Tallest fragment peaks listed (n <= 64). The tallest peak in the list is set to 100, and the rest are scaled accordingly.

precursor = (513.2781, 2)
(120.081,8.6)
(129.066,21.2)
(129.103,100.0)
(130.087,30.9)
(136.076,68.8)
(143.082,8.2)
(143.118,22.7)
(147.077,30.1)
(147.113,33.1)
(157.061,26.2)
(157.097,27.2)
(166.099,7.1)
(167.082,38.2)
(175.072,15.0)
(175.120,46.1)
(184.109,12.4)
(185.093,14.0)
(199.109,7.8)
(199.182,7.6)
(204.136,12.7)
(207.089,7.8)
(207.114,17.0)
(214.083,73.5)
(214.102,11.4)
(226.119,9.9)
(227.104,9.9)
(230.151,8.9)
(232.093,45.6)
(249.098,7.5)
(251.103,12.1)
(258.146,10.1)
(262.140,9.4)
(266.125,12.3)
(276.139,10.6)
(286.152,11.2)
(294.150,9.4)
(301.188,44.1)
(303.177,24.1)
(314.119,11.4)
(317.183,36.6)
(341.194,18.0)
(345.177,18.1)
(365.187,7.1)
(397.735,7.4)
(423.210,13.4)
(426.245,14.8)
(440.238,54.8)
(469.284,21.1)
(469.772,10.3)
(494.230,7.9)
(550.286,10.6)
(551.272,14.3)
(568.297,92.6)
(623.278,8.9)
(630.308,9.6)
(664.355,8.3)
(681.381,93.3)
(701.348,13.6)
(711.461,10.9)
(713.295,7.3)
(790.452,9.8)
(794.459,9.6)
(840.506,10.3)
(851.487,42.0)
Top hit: SSGLIQHQR
Probability: 0.99
Lower-ranked matches: none
Modified residues: none | Formula: C42H72N16O14 | Cleavages seen: 7 of 8 | Order not fixed by the main ion series: none
Marked peaks: 147.077 (a2), 157.061 (b2-H2O), 175.072 (b2), 175.120 (y1), 214.083 (b3-H2O), 232.093 (b3), 258.146 (int SGL), 266.125 (int QH), 276.139 (y4-NH3++), 286.152 (y2-NH3), 303.177 (y2), 317.183 (a4), 341.194 (y5++), 345.177 (b4), 397.735 (y6++), 423.210 (y3-NH3), 426.245 (y7++), 440.238 (y3), 550.286 (y4-H2O), 551.272 (y4-NH3), 568.297 (y4), 664.355 (y5-NH3), 681.381 (y5), 794.459 (y6), 851.487 (y7)

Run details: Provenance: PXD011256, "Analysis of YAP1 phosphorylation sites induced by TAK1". The sample was prepared from Homo sapiens. The proteins were cleaved with trypsin. Mass spectrometer LTQ Orbitrap Elite, fragmentation HCD.